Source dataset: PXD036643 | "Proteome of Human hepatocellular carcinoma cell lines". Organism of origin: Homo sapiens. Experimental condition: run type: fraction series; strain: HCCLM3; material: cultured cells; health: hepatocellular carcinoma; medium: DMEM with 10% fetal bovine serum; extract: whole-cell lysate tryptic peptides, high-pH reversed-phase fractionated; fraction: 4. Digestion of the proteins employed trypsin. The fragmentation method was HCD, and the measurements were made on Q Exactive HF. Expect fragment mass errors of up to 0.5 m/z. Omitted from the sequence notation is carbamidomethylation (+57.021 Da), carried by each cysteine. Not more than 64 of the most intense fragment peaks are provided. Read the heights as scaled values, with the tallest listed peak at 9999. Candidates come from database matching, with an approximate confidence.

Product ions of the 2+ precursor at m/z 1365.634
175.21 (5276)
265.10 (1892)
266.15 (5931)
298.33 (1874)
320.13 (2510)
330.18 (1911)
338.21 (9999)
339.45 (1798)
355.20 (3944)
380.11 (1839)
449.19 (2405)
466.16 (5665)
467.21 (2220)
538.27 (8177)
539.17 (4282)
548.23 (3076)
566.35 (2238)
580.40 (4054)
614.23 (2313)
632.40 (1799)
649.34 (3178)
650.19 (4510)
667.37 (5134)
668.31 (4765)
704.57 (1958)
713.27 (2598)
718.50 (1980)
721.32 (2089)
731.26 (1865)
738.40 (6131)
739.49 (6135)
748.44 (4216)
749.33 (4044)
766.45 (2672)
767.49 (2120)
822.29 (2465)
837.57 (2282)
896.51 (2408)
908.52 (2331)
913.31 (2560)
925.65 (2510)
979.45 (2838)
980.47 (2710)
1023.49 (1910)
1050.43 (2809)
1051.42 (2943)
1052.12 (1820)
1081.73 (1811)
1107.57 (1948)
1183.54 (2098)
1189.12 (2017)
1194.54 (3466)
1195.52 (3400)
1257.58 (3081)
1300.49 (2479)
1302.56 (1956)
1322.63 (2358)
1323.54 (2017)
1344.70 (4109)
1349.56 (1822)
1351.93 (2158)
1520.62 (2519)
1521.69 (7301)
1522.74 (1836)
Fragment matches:
175.21: y1
320.13: b3-H2O
338.21: b3
449.19: b4-NH3
466.16: b4
467.21: b4 iso1
538.27: y4
580.40: b5
649.34: b6-H2O
650.19: b6-NH3 or y5-NH3
667.37: y5 or b6
721.32: y6-NH3
738.40: y6
748.44: b7-H2O
766.45: b7
837.57: y7
896.51: b8-NH3
908.52: y8
913.31: b8
979.45: y9
1050.43: b9
1107.57: y10
1194.54: y11
1322.63: y12
1323.54: y12 iso1
1520.62: y14
Candidate sequences:
- TVHQNSVFHCPTQSQAAVAESFER 99%
Calculated mass: 2729.2616 Da | Backbone bonds with an ion: 16 of 23 | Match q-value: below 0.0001 | Source protein: Kynurenine--oxoglutarate transaminase 1 (KYAT1, Q16773) | Location: 271-294 | Neutral mass: 2729.253 Da | Residues the ladder does not order: T1-H3, S6-V7, P11-T12, A19-E20, S21-E23